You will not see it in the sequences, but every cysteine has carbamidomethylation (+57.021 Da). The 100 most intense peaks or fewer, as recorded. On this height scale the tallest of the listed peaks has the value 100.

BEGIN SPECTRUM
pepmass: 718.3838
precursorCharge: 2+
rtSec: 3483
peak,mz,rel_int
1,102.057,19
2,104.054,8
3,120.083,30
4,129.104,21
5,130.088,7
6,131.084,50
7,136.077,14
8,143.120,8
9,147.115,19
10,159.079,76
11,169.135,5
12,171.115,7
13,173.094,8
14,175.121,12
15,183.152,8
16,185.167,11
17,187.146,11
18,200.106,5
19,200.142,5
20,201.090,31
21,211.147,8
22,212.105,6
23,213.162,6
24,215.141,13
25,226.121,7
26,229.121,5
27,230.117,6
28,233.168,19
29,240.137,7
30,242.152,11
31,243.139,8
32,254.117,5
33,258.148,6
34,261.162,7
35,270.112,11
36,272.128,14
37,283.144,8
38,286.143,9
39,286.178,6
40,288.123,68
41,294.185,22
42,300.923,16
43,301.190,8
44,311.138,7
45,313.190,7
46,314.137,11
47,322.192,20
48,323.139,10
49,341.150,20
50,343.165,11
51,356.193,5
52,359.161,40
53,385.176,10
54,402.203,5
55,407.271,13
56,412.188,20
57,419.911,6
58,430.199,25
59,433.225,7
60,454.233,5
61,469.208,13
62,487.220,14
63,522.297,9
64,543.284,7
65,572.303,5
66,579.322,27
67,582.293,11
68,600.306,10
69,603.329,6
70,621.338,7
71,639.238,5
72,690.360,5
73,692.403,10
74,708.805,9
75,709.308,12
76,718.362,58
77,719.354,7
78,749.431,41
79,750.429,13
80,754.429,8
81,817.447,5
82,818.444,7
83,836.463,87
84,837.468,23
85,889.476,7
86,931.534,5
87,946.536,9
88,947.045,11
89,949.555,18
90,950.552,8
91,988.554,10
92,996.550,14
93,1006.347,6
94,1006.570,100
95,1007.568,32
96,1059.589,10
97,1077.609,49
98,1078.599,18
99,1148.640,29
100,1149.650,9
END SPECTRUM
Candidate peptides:
- SAEAAGLSGLGDIFK [firm, 99%]
Modified residues: none
Share of listed intensity explained: 72%
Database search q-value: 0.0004
Protein match: Large ribosomal subunit protein uL10 (rplJ, A0A2R7ZTL2)
Residues: 64-78
Protein's organism: Carnobacterium divergens
Order not shown by the fragments: S1-A2
Fragment assignments: y1+ 147.115, y2+ 294.185, y3+ 407.271, y4+ 522.297, y5+ 579.322, y6+ 692.403, y7+ 749.431, y8+ 836.463, y9+ 949.555, y10+ 1006.570, y11+ 1077.609, y12+ 1148.640, b2+ 159.079, b3+ 288.123, b4+ 359.161, b5+ 430.199, b6+ 487.220, b7+ 600.306, y1-H2O+ 129.104, y1-NH3+ 130.088, y9-H2O+ 931.534, y10-H2O+ 988.554, y11-H2O+ 1059.589, b3-H2O+ 270.112, b4-H2O+ 341.150, b5-H2O+ 412.188, b6-H2O+ 469.208, b7-H2O+ 582.293, a2+ 131.084, a5+ 402.203, internal GL-CO 143.120, internal GL 171.115, internal AE-CO 173.094, internal AAG 200.106, internal AE 201.090, internal DI 229.121, internal IF-CO 233.168, internal GLS-H2O 240.137, internal AGL 242.152, internal AEA-H2O 254.117, internal GLS 258.148, internal IF 261.162, internal AEA 272.128, internal LGD 286.143, internal AAGL 313.190, internal AEAA 343.165, imm(E) 102.057, imm(F) 120.083, y7+ isotope 750.429, y8+ isotope 837.468, y9+ isotope 950.552, y10+ isotope 1007.568, y12+ isotope 1149.650

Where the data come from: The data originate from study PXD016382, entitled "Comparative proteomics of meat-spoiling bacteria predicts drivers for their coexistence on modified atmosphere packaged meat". Sample details: material: bacterial cells; medium: meat simulation medium; time: exponential growth phase. Enzyme: trypsin. Which instrument and fragmentation? Q Exactive HF-X and HCD.